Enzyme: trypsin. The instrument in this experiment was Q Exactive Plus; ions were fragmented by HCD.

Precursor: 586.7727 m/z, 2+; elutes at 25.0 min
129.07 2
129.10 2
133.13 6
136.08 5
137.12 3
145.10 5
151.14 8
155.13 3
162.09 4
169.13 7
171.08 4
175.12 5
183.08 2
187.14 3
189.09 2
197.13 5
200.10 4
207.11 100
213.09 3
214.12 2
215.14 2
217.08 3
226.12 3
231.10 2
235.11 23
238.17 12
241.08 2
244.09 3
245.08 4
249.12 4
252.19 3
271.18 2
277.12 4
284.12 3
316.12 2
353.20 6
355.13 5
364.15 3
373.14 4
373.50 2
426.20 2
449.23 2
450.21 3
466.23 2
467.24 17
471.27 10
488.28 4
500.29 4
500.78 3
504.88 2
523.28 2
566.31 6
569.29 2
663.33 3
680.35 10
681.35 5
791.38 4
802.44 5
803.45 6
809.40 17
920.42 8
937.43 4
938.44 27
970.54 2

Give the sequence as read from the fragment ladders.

In neutral form, the 2+ precursor at m/z 586.7727 has a mass of 1171.531 Da.

In the y series, reading runs from the C-terminus and begins at water plus a proton (19.018):
y1 151.14: +132.12 = K(+4.03)
y2 238.17: +87.03 = S
y3 353.20: +115.03 = D
y4 467.24: +114.04 = N
y5 566.31: +99.07 = V
y6 680.35: +114.04 = N
y7 809.40: +129.05 = E
y8 938.44: +129.04 = E
Subtract the last y ion from the whole peptide (MH+): 234.10 = a gap consistent with A + Y, or F + S, or H + P

Starting from a proton (1.007), the b series reads from the N-terminus:
b2 235.11: +234.10 = a gap consistent with A + Y, or F + S, or H + P
b3 364.15: +129.04 = E

These steps get as far as <234.10>EENVNDSK(+4), leaving the gaps open.

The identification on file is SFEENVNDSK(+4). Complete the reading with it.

SF accounts for the 234.10 gap (calc. 234.100).
The whole peptide comes to 1171.530 Da, against 1171.531 measured.

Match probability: 0.99
Fragment annotation:
151.14	y1
238.17	y2
353.20	y3
467.24	y4
566.31	y5
680.35	y6
809.40	y7
938.44	y8
235.11	b2
364.15	b3
133.13	y1-H2O
449.23	y4-H2O
450.21	y4-NH3
663.33	y6-NH3
791.38	y7-H2O
920.42	y8-H2O
207.11	a2
214.12	NV internal
244.09	EN internal
249.12	FE-CO internal
277.12	FE internal
355.13	EEN-H2O internal
373.14	EEN internal